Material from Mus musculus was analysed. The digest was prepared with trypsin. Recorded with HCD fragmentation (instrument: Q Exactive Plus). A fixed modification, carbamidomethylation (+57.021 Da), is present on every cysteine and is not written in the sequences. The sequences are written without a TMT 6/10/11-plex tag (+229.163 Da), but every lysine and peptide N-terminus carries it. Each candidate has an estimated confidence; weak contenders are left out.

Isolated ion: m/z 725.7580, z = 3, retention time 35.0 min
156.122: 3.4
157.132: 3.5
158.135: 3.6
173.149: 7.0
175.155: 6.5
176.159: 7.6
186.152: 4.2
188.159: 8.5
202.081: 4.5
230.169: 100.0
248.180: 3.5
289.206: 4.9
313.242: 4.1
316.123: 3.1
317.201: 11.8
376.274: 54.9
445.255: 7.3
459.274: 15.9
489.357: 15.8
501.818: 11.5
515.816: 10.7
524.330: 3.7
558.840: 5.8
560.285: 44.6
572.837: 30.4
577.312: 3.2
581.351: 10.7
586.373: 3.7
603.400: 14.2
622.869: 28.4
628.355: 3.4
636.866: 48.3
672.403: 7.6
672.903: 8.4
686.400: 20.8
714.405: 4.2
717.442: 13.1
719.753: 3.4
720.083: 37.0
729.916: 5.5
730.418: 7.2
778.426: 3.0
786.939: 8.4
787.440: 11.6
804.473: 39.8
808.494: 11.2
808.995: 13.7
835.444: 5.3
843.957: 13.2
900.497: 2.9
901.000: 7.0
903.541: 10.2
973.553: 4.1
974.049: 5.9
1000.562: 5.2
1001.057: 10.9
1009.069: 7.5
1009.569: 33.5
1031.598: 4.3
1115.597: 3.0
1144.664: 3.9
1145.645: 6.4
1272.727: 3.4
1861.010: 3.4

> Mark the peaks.
202.08 = internal SN; 230.17 = whole tag; 289.21 = a1+; 316.12 = internal SNN; 317.20 = b1+; 376.27 = y1+; 445.26 = b2+; 459.27 = b4++; 489.36 = y2+; 515.82 = b5++; 560.29 = b3+; 572.84 = b6++; 586.37 = y3-NH3+; 603.40 = y3+; 628.36 = b7-NH3++; 636.87 = b7++; 686.40 = b8++; 717.44 = y4+; 719.75 = prec-H2O+++; 720.08 = prec-NH3+++; 729.92 = b9++; 730.42 = b9++ M+1; 778.43 = b10-NH3++; 786.94 = b10++; 787.44 = y5-NH3+; 804.47 = y5+; 808.49 = y10++; 809.00 = y10++ M+1; 835.44 = b11-NH3++; 843.96 = b11++; 900.50 = b12++; 903.54 = y6+; 1031.60 = y7+; 1144.66 = b6+; 1145.65 = y8+; 1272.73 = b7+

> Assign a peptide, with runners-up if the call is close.
  SQDKLNQVSNNIK (99%)

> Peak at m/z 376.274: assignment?
That peak, m/z 376.274, is y1+: the last residue (K), charge 1+.

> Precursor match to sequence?
With a calculated m/z of 725.7615, the error comes to -4.9 ppm.